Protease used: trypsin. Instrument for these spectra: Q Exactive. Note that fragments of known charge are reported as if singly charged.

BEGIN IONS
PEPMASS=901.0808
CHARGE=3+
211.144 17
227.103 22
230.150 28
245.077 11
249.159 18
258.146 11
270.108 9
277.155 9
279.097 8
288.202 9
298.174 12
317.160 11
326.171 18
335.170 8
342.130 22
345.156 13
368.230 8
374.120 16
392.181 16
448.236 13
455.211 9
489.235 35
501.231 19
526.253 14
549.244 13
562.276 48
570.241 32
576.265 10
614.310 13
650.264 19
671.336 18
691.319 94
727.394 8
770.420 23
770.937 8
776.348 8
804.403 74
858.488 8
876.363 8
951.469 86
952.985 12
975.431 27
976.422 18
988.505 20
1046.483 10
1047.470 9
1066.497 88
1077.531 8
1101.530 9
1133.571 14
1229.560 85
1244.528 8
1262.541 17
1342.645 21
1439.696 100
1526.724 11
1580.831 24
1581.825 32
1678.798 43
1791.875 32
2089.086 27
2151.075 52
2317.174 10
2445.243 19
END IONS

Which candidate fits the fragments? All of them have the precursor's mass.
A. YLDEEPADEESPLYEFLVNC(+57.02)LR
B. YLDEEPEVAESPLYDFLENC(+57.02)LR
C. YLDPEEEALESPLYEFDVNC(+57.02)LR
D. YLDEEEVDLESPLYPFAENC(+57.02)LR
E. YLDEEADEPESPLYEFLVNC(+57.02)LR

B - YLDEEPEVAESPLYDFLENC(+57.02)LR.

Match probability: 99%
Fragment assignments: 288.202 -> y2, 448.236 -> y3, 562.276 -> y4, 691.319 -> y5, 804.403 -> y6, 951.469 -> y7, 1066.497 -> y8, 1229.560 -> y9, 1342.645 -> y10, 1439.696 -> y11, 1526.724 -> y12, 277.155 -> b2, 392.181 -> b3, 650.264 -> b5, 876.363 -> b7, 975.431 -> b8, 1262.541 -> b11, 1244.528 -> b11-H2O, 249.159 -> a2, 211.144 -> PL internal, 227.103 -> EP internal, 245.077 -> DE internal, 279.097 -> YD internal, 298.174 -> SPL internal, 326.171 -> PEV internal, 374.120 -> DEE internal, 455.211 -> EPEV internal, 489.235 -> PLYD internal, 526.253 -> PEVAE internal